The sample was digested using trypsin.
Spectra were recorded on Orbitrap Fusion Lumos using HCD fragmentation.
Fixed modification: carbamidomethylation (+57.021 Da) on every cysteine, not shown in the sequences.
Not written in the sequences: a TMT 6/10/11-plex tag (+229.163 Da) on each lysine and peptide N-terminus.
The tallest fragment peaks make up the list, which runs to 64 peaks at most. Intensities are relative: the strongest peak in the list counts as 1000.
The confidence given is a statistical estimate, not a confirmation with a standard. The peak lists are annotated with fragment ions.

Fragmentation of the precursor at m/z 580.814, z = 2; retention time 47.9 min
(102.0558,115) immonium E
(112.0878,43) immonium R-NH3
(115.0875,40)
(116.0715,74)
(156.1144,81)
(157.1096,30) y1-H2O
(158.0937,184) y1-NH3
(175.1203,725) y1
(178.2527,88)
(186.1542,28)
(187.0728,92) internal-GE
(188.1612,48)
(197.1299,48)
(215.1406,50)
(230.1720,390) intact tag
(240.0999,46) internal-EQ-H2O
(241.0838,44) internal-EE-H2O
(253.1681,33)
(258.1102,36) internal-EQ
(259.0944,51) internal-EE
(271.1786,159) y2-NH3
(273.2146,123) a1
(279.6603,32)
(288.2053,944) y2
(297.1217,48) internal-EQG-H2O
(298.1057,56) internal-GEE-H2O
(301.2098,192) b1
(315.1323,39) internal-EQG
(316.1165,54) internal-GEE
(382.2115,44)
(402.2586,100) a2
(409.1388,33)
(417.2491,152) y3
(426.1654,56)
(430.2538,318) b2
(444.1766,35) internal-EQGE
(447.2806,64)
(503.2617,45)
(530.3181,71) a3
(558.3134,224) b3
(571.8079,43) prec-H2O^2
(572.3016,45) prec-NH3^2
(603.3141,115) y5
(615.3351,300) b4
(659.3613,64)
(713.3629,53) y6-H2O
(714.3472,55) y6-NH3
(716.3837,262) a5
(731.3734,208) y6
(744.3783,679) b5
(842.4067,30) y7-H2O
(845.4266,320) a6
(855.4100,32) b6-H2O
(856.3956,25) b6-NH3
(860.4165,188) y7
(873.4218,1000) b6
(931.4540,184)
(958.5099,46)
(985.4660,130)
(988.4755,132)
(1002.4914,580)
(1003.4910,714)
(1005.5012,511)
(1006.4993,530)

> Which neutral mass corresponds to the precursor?
1159.613 Da = 2 × (m/z − 1.00728).

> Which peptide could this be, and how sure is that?
1. AEQGEEIR (confidence 99%)

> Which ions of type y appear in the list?
y1, y2, y3, y5, y6 and y7.

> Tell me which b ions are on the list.
b1, b2, b3, b4, b5 and b6.

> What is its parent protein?
Segregation and condensation protein A (scpA, B8FPL1), residues 171 to 178.